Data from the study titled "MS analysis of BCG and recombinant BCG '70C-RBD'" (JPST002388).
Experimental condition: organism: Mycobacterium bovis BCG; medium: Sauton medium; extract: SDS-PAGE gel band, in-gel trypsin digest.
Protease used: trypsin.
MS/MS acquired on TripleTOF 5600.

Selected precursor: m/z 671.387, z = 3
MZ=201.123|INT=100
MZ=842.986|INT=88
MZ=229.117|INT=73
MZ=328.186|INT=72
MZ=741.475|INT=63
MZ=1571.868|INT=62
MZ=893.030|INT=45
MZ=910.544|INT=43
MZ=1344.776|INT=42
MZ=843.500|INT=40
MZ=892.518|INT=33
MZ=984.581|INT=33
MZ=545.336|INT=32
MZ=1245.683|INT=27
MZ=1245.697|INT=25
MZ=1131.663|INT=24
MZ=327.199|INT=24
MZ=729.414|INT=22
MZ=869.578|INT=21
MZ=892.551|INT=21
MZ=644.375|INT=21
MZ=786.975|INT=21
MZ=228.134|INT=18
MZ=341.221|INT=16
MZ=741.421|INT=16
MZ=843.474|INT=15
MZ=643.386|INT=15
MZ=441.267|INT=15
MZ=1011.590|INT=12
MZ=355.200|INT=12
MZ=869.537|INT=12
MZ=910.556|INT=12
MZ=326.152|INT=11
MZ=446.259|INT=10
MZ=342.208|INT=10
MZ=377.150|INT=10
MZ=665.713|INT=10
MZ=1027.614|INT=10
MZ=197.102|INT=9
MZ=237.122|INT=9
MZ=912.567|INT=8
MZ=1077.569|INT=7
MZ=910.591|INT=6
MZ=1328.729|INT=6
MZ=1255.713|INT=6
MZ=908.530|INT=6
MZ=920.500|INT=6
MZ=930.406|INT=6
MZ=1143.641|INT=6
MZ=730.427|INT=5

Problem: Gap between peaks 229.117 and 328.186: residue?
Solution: The spacing comes out at 99.069. That corresponds to valine (V), residue mass 99.068.

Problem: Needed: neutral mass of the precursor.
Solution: Taking the proton mass 1.00728 off the m/z and then multiplying by 3 gives 2011.139 Da.

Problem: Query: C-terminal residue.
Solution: That is arginine (R).

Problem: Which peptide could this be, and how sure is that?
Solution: DLVLNLVNFDKPVVSAIR
Probability: 0.99

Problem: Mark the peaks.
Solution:
201.123,a2
842.986,y15^2
229.117,b2
328.186,b3
741.475,y7
1571.868,y14
1344.776,y12
892.518,y16^2
984.581,y9
545.336,y5
1245.697,y11
1131.663,y10
327.199,internal VLN
729.414,y13^2
228.134,internal LN
441.267,b4
869.537,y8
342.208,y3-NH3
665.713,precursor-NH3^3